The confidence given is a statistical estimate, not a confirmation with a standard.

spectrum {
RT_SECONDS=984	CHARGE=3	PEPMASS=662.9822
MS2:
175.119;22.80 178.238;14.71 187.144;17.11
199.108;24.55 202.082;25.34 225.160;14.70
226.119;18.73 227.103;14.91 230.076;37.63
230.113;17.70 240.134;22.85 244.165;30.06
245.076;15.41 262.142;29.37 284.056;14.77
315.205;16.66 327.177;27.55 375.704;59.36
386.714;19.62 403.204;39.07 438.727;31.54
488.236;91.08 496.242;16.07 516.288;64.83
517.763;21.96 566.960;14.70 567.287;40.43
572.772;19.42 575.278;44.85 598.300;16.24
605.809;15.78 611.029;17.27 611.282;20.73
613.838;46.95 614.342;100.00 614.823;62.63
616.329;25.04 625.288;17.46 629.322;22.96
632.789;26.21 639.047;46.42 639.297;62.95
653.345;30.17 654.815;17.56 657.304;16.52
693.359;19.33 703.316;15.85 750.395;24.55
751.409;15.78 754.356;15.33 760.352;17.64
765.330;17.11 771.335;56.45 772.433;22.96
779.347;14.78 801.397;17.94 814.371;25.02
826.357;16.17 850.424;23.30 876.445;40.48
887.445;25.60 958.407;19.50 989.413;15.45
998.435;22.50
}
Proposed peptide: NDEDQKIEQDGVKPEDK
How sure: high
Also possible: -
Modifications: none; Molecular formula: C81H131N23O35; Calculated mass: 1985.9178 Da; Error: +3.5 ppm; Share of listed intensity explained: 21%; Bonds covered: 9 of 16; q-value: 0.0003; Order not fixed by the main ion series: N1-D2, E3-Q5, E8-Q9, G11-V12, P14-E15, D16-K17
Assignments:
m/z 202.082: a2
m/z 230.076: b2
m/z 262.142: y2
m/z 386.714: y7++
m/z 488.236: y4
m/z 572.772: y10++
m/z 616.329: y5
m/z 629.322: y11++
m/z 657.304: prec-NH3+++
m/z 693.359: y12++
m/z 772.433: y7
m/z 826.357: b7-NH3
m/z 887.445: y8

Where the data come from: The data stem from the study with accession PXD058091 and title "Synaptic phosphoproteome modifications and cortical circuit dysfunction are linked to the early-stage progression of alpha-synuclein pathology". Origin (species): Mus musculus. Experimental condition: strain: C57; material: sensorimotor cortex homogenate; treatment: monomeric alpha-synuclein (control); time: 3 months post-injection; extract: phosphopeptide enrichment (PolyMAC). The digest was prepared with trypsin. The measurements used Orbitrap Fusion Lumos as the mass spectrometer and HCD for fragmentation.